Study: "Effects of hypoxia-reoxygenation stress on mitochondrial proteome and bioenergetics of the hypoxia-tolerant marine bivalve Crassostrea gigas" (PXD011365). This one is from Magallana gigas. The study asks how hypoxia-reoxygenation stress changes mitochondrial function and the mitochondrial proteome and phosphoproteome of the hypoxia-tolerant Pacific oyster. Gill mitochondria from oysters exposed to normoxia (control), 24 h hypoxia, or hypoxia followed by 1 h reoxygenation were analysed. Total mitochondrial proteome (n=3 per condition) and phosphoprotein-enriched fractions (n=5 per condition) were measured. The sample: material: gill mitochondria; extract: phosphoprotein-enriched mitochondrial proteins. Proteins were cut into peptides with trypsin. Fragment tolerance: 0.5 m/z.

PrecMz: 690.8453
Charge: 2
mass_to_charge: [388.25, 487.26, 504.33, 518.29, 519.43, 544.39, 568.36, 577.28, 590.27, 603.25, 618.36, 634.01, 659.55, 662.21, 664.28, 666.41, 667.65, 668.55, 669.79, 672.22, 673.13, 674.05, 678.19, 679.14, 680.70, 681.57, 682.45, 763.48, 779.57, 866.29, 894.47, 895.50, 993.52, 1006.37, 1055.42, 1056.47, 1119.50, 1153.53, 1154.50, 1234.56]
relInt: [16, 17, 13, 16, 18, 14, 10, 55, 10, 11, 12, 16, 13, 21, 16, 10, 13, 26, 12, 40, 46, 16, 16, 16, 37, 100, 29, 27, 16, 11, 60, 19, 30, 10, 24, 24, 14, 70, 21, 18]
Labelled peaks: {"388.25": "b3", "487.26": "b4", "577.28": "y10²⁺", "590.27": "a5", "618.36": "b5", "634.01": "y11²⁺", "681.57": "precursor-H2O²⁺", "763.48": "y7", "894.47": "y8", "895.50": "y8 iso1", "993.52": "y9", "1153.53": "y10", "1154.50": "y10 iso1", "1234.56": "b11"}
Possible peptides: {"NIC[Carbamidomethyl]VMTDSTLVK": 0.99}
Mods: carbamidomethylation on C3
Formula: C57H101N15O20S2
Theoretical neutral mass: 1379.6789 Da
Precursor error: -2.0 ppm
Intensity explained: 49%
Bond coverage: 6 of 11
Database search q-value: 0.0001
Measured neutral mass: 1379.676 Da